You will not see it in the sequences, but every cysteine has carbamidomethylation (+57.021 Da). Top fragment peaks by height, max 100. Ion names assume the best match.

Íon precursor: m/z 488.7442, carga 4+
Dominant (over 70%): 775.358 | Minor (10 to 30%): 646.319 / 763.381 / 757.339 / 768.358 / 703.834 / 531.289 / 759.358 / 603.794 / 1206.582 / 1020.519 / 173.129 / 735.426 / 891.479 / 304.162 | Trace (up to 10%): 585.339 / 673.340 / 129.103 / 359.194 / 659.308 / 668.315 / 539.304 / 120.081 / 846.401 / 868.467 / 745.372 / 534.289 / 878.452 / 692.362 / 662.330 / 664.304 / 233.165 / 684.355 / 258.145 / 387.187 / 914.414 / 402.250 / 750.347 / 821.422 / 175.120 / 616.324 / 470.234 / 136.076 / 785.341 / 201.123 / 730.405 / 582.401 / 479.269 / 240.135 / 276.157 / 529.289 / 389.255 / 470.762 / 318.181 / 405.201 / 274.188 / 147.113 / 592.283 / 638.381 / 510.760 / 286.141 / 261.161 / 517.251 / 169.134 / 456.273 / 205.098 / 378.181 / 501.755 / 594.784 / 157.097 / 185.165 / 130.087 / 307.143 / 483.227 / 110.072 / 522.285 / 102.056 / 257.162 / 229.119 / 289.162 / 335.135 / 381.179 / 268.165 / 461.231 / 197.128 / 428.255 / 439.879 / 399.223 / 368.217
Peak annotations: immonium E = 102.056, immonium F = 120.081, y1-H2O = 129.103, y1-NH3 = 130.087, y1 = 147.113, a2 = 233.165, y2-H2O = 258.145, b2 = 261.161, y2 = 276.157, internal-GVE = 286.141, b3 = 318.181, internal-EKT = 359.194, y3-H2O = 387.187, y3 = 405.201, y8-H2O²⁺ = 501.755, y8²⁺ = 510.760, y10-H2O²⁺ = 594.784, y10²⁺ = 603.794, y11-H2O²⁺ = 659.308, y5 = 662.330, y11²⁺ = 668.315, y12²⁺ = 703.834, y6-H2O = 745.372, y13-H2O²⁺ = 759.358, y6 = 763.381, y13²⁺ = 768.358, y15²⁺ = 846.401, y7 = 891.479, b9-H2O = 914.414, y8 = 1020.519, y10 = 1206.582
Candidate: IFGVEAEGEEKTEKEEK
Chance of being right: 0.99
Chemical formula: C84H134N20O33
Calculated monoisotopic mass: 1950.9422 Da
Mass error: +2.8 ppm
Matched intensity: 39%
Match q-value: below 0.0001
Protein: Putative ran binding family protein 1 (BN1205_014550, A0A0F7UTQ6)
Position in protein: 183-199
Species: Toxoplasma gondii
Precursor neutral mass: 1950.948 Da
Residues whose order the peaks leave open: I1-F2, G8-E9, E13-K14

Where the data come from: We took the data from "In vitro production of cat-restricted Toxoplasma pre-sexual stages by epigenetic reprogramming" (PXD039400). Species listed for the study: Homo sapiens and Toxoplasma gondii RH. The study tests whether the transcription factors AP2XII-1 and AP2XI-2 repress merozoite genes in Toxoplasma tachyzoites. Human fibroblasts were infected with an RH strain in which both factors carry auxin-inducible degrons. The cells were treated with indole-3-acetic acid for 24, 32 or 48 h or mock-treated, and whole-proteome changes were measured in three biological replicates per condition. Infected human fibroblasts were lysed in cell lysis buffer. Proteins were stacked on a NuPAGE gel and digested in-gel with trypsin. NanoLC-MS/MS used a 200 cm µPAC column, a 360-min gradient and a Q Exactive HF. Sample conditions: strain: RH AP2XII-1 mAID / AP2XI-2 mAID; material: infected human foreskin fibroblast cells; genotype: AP2XII-1 and AP2XI-2 conditional double knockdown (auxin-inducible degron); treatment: indole-3-acetic acid (AP2 depletion); time: 48 h; medium: DMEM with 10% fetal bovine serum. Proteins were proteolysed with trypsin. The instrument in this experiment was Q Exactive HF.